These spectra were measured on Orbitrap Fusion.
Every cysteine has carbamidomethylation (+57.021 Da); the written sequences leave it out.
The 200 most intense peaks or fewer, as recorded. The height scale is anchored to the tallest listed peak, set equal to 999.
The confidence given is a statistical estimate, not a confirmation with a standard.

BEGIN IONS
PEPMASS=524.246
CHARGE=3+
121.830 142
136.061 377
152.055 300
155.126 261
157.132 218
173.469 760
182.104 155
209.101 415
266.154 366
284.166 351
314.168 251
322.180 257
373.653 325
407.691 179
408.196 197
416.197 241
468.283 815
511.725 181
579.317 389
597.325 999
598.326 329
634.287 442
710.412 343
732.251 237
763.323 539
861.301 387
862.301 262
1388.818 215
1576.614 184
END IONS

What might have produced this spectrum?
AHLS[Phospho]ENELEALEK[Label:13C(6)15N(2)], confident, 99%

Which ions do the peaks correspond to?
155.126: y1
209.101: b2
266.154: y2-H2O
284.166: y2
314.168: int(LEA)
322.180: b3
468.283: y4
579.317: y5-H2O
597.325: y5
598.326: y5 iso1
634.287: b6-H3PO4
710.412: y6
732.251: b6
763.323: b7-H3PO4
861.301: b7
862.301: b7 iso1

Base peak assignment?
Peak m/z 597.325 -> y5: the last 5 residues (EALEK), charge 1+.

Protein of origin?
RNA-binding protein 10 (RBM10, P98175), residues 794 to 806.

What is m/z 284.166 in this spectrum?
mz=284.166; ion=y2; description=the last 2 residues (EK), charge 1+